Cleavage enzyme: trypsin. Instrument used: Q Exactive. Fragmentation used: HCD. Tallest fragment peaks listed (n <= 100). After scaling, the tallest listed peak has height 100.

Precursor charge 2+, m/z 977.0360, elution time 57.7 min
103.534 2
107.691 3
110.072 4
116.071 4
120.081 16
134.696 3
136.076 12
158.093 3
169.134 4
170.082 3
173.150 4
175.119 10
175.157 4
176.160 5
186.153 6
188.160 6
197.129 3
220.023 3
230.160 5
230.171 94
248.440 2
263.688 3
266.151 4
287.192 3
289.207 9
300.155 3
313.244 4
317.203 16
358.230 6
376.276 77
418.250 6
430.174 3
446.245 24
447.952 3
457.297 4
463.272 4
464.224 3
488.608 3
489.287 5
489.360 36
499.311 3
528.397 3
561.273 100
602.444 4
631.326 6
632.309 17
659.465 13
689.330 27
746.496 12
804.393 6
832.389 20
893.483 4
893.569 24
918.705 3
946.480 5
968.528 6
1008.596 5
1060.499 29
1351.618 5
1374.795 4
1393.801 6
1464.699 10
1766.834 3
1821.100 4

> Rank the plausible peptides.
1. (tmt)-SEDAGE(me)LDFSGLLK(tmt)	0.90

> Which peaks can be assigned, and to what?
120.081 -> Imm-F, 230.171 -> cleaved tag, 289.207 -> a1, 317.203 -> b1, 376.276 -> y1, 418.250 -> a2, 446.245 -> b2, 489.360 -> y2, 561.273 -> b3, 602.444 -> y3, 632.309 -> b4, 659.465 -> y4, 689.330 -> b5, 746.496 -> y5, 804.393 -> a6, 832.389 -> b6, 893.569 -> y6, 968.528 -> precursor-17^2+, 1008.596 -> y7, 1060.499 -> b8, 1351.618 -> b11, 1374.795 -> y11-18, 1464.699 -> b12

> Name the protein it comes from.
Myosin-binding protein C, fast-type (Mybpc2, Q5XKE0), residues 172 to 185.

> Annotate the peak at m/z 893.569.
The signal at m/z 893.569 corresponds to y6, namely the last 6 residues (FSGLLK), charge 1+.